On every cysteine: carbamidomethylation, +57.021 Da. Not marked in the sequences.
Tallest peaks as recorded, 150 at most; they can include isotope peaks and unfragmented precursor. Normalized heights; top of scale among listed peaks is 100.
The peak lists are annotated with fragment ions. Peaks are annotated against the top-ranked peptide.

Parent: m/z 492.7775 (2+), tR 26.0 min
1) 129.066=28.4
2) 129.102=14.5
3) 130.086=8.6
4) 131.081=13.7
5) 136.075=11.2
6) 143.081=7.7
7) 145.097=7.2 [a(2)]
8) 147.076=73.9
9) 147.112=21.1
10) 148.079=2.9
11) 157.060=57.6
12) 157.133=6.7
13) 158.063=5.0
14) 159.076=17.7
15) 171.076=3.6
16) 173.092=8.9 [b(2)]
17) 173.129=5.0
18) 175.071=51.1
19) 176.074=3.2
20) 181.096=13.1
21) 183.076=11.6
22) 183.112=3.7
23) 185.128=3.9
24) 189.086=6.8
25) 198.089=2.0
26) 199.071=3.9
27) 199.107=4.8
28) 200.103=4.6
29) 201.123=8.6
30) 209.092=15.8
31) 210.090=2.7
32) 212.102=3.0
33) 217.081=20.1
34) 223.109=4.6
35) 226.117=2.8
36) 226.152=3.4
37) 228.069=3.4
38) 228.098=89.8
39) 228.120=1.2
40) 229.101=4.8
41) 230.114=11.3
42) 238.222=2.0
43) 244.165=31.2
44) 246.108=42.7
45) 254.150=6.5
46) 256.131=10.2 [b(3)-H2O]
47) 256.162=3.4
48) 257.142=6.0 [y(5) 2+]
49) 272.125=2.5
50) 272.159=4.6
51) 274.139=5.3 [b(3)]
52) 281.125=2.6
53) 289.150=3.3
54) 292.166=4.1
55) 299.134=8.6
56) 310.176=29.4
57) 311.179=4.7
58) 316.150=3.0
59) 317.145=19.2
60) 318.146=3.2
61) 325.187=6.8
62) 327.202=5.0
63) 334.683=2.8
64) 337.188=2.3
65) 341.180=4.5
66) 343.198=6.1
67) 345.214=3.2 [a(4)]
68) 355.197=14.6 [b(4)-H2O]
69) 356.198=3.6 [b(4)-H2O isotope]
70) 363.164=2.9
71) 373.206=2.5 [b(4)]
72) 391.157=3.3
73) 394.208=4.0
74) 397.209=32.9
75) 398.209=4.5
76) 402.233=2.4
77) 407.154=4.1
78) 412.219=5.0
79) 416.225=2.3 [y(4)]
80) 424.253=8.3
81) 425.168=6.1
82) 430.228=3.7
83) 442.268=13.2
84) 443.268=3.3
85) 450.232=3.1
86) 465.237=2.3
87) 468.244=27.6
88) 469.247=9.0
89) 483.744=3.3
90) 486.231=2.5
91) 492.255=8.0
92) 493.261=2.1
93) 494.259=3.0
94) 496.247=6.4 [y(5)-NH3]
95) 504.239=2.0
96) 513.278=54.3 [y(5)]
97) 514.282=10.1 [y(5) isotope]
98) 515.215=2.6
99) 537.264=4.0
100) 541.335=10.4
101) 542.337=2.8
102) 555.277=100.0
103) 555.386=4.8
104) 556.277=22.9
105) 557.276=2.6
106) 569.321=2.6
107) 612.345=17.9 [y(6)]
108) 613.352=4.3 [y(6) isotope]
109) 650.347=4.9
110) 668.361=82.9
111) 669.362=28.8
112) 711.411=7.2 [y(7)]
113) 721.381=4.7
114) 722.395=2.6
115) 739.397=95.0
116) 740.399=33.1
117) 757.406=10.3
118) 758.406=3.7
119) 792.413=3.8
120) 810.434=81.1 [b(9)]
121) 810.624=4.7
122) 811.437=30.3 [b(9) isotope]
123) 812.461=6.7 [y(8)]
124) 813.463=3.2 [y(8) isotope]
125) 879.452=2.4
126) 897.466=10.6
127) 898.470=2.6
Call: TATVVPPSGR (99%)
PTMs: none; Molecular formula: C42H73N13O14; Matched intensity: 17%; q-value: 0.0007; From protein: Filamin-A (FLNA, P21333); Protein's organism: Homo sapiens; Neutral mass: 983.540 Da; Peptide ends: one end was not made by the enzyme

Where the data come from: The material is from Homo sapiens. Sample details: material: L-PRF conditioned medium; extract: conditioned medium, 3 kDa ultrafiltration. enzyme=trypsin. Instrument used: LTQ Orbitrap Elite. Fragmentation used: HCD.